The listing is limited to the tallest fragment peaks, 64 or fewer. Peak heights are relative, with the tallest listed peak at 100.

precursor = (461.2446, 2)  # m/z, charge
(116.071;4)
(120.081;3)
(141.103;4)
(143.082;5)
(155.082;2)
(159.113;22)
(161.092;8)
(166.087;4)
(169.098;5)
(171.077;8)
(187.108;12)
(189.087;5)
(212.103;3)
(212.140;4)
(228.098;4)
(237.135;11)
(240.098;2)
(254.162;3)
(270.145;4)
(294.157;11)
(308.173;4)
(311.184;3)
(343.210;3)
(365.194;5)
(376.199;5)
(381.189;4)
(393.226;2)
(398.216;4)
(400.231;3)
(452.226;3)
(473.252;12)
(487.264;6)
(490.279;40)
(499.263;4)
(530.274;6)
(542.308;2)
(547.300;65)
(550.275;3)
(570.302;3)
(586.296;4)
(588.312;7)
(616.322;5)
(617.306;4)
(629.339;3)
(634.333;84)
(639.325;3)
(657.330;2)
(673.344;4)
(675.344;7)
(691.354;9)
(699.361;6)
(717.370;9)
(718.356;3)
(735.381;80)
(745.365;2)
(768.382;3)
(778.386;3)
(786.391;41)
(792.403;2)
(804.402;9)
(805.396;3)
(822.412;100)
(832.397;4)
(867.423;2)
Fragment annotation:
* 166.087 = y1
* 393.226 = y3
* 490.279 = y4
* 547.300 = y5
* 634.333 = y6
* 735.381 = y7
* 822.412 = y8
* 187.108 = b2
* 376.199 = y3-NH3
* 473.252 = y4-NH3
* 530.274 = y5-NH3
* 616.322 = y6-H2O
* 617.306 = y6-NH3
* 717.370 = y7-H2O
* 718.356 = y7-NH3
* 804.402 = y8-H2O
* 169.098 = b2-H2O
* 270.145 = b3-H2O
* 159.113 = a2
* 155.082 = GP internal
* 161.092 = ST-CO internal
* 171.077 = ST-H2O internal
* 189.087 = ST internal
* 254.162 = PR internal
* 311.184 = GPR internal
* 398.216 = SGPR internal
* 120.081 = imm(F)
ID: VSTSGPRAF
Assignment confidence: very high
Alternative assignments: -
Formula: C40H64N12O13 | Calculated monoisotopic mass: 920.4716 Da | Mass error: +3.3 ppm | Explained intensity: 72% | Cleavages seen: 7 of 8 | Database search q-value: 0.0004 | Protein match: Keratin, type II cytoskeletal 8 (KRT8, P05787) | Neutral mass: 920.475 Da | Order taken from the database: R7-A8

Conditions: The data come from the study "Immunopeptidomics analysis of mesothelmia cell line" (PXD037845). The biological source of the sample is Homo sapiens. Cryomilled cells lysed in IGEPAL buffer; HLA-I complexes captured with W6/32 antibody, eluted with 10% acetic acid, RP-HPLC fractionated into 48 fractions concatenated to 10; nanoLC C18 Orbitrap Fusion DDA, HCD, no enzyme. The peptides were measured without protease digestion. The spectra were recorded on Orbitrap Fusion.